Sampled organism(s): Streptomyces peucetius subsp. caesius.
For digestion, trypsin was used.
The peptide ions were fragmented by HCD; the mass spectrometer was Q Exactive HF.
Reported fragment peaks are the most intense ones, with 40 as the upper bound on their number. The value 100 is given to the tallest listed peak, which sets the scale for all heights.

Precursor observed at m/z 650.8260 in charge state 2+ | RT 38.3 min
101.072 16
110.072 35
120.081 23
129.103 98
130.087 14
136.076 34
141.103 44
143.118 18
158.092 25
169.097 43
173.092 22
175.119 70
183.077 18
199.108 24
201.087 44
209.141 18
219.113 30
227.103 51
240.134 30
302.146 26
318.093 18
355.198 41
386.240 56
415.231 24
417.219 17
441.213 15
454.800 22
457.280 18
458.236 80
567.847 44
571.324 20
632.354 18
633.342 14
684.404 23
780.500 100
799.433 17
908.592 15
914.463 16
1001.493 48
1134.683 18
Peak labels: 158.092 (y1-17), 173.092 (a2), 175.119 (y1), 183.077 (b2-18), 201.087 (b2), 318.093 (internal SDD), 441.213 (y4-17), 458.236 (y4), 571.324 (y5), 684.404 (y6), 799.433 (y7), 914.463 (y8), 1001.493 (y9)
Best candidate: EAVSDDLLPGER - 99%
Modifications: none; Formula: C54H89N15O22; Calculated monoisotopic mass: 1299.6307 Da; Source protein: AAA family ATPase (OGH68_26020, A0ABY6IC45); Location: 361-372; Protein's organism: Streptomyces peucetius; Order not shown by the fragments: E1-A2, P9-E11